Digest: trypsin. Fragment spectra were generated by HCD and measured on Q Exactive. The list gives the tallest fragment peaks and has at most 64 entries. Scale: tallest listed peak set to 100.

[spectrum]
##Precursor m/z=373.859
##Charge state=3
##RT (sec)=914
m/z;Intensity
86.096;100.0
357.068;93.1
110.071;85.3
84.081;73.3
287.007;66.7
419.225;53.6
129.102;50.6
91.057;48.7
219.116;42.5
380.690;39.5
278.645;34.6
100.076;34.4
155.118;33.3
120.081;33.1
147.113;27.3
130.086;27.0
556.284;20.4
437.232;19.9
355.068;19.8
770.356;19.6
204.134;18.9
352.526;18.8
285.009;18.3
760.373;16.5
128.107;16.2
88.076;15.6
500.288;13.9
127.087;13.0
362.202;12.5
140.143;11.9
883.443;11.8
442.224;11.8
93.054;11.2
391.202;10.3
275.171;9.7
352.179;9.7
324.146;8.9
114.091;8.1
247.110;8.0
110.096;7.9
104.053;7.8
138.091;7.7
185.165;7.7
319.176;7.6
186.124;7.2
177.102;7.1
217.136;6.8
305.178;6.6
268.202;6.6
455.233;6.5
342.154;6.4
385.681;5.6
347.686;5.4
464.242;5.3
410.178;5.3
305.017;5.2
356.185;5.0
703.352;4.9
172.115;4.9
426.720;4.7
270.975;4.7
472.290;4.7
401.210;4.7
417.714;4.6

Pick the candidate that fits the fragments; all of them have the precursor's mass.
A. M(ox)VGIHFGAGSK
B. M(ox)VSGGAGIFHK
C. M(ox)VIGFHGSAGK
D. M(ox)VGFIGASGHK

Answer: C

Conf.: 99%
Assigned peaks:
84.081  imm(K-NH3)
86.096  imm(L/I)
104.053  imm(M)
110.071  imm(H)
120.081  imm(F)
129.102  y1-H2O
130.086  y1-NH3
138.091  y3^2
147.113  y1
186.124  y2-H2O
204.134  y2
219.116  a2
247.110  b2
275.171  y3
278.645  y6^2
342.154  internal GFH
352.179  y7^2
352.526  parent-CH4SO^3
362.202  y4
380.690  y8^2
401.210  y5-H2O
419.225  y5
437.232  y9^2
500.288  b5-CH4SO
556.284  y6
703.352  y7
760.373  y8